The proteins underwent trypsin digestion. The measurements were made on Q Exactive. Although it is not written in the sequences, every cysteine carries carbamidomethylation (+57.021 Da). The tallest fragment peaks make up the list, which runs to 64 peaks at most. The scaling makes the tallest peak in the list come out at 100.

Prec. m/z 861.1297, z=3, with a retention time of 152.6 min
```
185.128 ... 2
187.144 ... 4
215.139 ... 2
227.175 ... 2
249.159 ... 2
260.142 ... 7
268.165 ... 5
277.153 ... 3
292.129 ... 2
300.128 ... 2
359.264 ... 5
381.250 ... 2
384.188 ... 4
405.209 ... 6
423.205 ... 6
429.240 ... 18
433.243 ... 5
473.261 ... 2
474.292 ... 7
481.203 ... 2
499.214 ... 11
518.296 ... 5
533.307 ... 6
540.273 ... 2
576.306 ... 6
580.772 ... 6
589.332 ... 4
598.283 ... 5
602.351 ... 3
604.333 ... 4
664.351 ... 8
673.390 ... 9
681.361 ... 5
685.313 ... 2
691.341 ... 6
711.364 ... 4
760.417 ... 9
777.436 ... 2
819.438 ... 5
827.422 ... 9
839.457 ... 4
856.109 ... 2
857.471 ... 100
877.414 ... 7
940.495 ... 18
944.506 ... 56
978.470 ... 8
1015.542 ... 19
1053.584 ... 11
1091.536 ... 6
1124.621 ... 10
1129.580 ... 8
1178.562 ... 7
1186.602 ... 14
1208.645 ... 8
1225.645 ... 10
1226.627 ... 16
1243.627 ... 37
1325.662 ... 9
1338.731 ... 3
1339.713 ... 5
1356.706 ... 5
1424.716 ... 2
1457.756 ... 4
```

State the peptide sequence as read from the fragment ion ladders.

The neutral mass calculated from the precursor m/z 861.1297 and charge 3+ is 2580.367 Da.

y series read C-terminus first; origin at water plus a proton (19.018):
y? 359.264: +340.246 = residues not identified by this step
y? 474.292: +115.028 = D
y? 602.351: +128.059 = Q
y? 673.390: +71.039 = A
y? 760.417: +87.027 = S
y? 857.471: +97.054 = P
y? 944.506: +87.035 = S
y? 1015.542: +71.036 = A
y? 1129.580: +114.038 = N
y? 1186.602: +57.022 = G
y? 1243.627: +57.025 = G
y? 1356.706: +113.079 = L/I
y? 1457.756: +101.050 = T
How far from the last y ion to MH+? 1123.62 = residues not identified by this step

b ladder, read from the N-terminal end, beginning with a proton (1.007):
b2 260.142: +259.135 = possibly K + M (order not shown)
b3 423.205: +163.063 = Y
b? 664.351: +241.146 = possibly L/I + Q (order not shown)
b? 827.422: +163.071 = Y
b? 940.495: +113.073 = L/I
b? 1053.584: +113.089 = L/I
b? 1124.621: +71.037 = A

What the steps support is [gap 259.135]Y[gap 241.146]YLLATLGGNASPSAQD[gap 340.246]; they leave the rest open. L stands for leucine or isoleucine, which have the same mass.

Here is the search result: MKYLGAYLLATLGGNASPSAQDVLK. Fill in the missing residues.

259.135 Da is MK, whose residues add up to 259.135.
241.146 Da is LGA, whose residues add up to 241.143.
340.246 Da is VLK, whose residues add up to 340.247.
Calculated mass 2580.362 Da; observed 2580.367 Da.

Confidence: firm
Peak labels: y8 (857.471); y9 (944.506); y13 (1243.627); y10 (1015.542); b8 (940.495); y8++ (429.240); y12 (1186.602); internal-PSAQD (499.214); b9 (1053.584); b10 (1124.621); b7 (827.422); y6 (673.390); y7 (760.417); y11 (1129.580); b6 (664.351); b11-NH3 (1208.645); y4 (474.292); b2 (260.142); b7-H2O++ (405.209); b3 (423.205); b16++ (819.438); y14 (1356.706); internal-PSAQDV (598.283); y3 (359.264); b11-H2O++ (604.333); y15 (1457.756); internal-TL-CO (187.144); y8-H2O (839.457); internal-PSAQ (384.188); y5 (602.351); internal-YL (277.153); b12 (1338.731); internal-LL (227.175); internal-LA (185.128); internal-YL-CO (249.159); internal-TL (215.139); internal-GGNA (300.128); internal-GAY (292.129)